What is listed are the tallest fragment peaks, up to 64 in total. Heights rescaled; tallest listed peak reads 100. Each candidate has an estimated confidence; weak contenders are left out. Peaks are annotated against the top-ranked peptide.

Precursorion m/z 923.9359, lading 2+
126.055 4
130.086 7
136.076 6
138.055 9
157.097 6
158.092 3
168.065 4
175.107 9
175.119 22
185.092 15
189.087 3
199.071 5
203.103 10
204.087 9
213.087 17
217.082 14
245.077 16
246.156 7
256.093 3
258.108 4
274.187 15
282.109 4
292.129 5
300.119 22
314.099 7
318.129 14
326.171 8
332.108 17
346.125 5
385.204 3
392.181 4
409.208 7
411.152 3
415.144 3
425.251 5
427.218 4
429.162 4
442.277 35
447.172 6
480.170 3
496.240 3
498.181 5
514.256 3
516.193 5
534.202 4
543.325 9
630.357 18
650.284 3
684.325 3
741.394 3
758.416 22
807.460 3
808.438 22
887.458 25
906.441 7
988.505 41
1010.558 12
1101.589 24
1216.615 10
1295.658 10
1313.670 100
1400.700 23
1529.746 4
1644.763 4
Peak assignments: [(175.119, "y1 +R"), (246.156, "y2 +A"), (442.277, "y4 +PV"), (543.325, "y5 +T"), (630.357, "y6 +S"), (758.416, "y7 +Q"), (887.458, "y8 +E"), (988.505, "y9 +T"), (1101.589, "y10 +L"), (1216.615, "y11 +D"), (1313.670, "y12 +P"), (1400.700, "y13 +S"), (1529.746, "y14 +E"), (1644.763, "y15 +D"), (203.103, "b2 +TT"), (318.129, "b3 +D"), (447.172, "b4 +E"), (534.202, "b5 +S"), (158.092, "y1-NH3"), (425.251, "y4-NH3"), (741.394, "y7-NH3"), (1295.658, "y12-H2O"), (185.092, "b2-H2O"), (300.119, "b3-H2O"), (429.162, "b4-H2O"), (516.193, "b5-H2O"), (175.107, "a2"), (189.087, "int ST"), (199.071, "int TD-H2O"), (213.087, "int PD"), (217.082, "int TD"), (245.077, "int DE"), (258.108, "int EQ"), (314.099, "int DES-H2O"), (326.171, "int PDL"), (332.108, "int DES"), (346.125, "int TDE"), (427.218, "int PDLT"), (684.325, "int PDLTEQ")]
Putative peptide: TTDESPDLTEQSTPVAR
Certainty: 99%
Calculated monoisotopic mass: 1845.8592 Da
Precursor error: -1.1 ppm
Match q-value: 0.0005
Measured neutral mass: 1845.857 Da
Order not shown by the fragments: P14-V15

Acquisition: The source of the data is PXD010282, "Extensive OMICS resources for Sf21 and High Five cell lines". The study covers Spodoptera frugiperda and Trichoplusia ni. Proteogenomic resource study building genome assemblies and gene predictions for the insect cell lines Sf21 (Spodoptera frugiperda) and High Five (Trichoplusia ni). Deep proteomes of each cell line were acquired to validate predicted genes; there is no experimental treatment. Conditions of this sample: strain: Sf21; material: cells; extract: tryptic peptides, high pH reversed-phase prefractionated; method: MaxQuant Andromeda peak list, HCD FTMS. Protease for the digest: trypsin. Peaks come from MaxQuant's processed lists, in which most multiply charged fragments are given as 1+.